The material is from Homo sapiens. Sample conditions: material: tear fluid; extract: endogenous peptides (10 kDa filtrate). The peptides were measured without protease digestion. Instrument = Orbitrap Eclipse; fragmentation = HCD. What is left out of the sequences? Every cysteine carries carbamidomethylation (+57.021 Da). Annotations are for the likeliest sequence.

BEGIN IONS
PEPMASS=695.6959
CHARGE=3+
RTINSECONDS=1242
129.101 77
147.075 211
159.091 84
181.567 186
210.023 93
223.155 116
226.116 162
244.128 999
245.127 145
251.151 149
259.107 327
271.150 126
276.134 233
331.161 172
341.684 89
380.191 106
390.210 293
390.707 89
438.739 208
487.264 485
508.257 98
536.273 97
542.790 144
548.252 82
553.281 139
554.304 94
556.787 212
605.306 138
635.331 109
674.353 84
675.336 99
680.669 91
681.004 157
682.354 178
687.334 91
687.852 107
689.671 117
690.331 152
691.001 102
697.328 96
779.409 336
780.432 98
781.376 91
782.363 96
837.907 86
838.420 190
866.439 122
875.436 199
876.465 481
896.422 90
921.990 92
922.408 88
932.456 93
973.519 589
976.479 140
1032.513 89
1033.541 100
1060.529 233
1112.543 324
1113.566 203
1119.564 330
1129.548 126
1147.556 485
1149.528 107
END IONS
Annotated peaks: y1 +Q = 147.075, y2 +P = 244.128, y6 = 682.354, y6^2 = 341.684, y7 +P = 779.409, y7^2 = 390.210, y8 +P = 876.465, y8^2 = 438.739, y9 +P = 973.519, y9^2 = 487.264, y17^2 = 866.439, b11 = 1112.543, b11^2 = 556.787, b12^2 +P = 605.306, y2-H2O = 226.116, int PQGP = 380.191
Best candidate: KPQGPPQQGGHPPPPQGRPQ, 0.90
Mods: none
Calculated mass: 2084.0664 Da
Precursor mass error: -0.3 ppm
Explained intensity: 43%
From protein: Salivary acidic proline-rich phosphoprotein 1/2 (PRH1, P02810)
Position in protein: 90-109
Organism: Homo sapiens
Neutral mass: 2084.066 Da
Order taken from the database: K1-Q3, G4-H11, P15-R18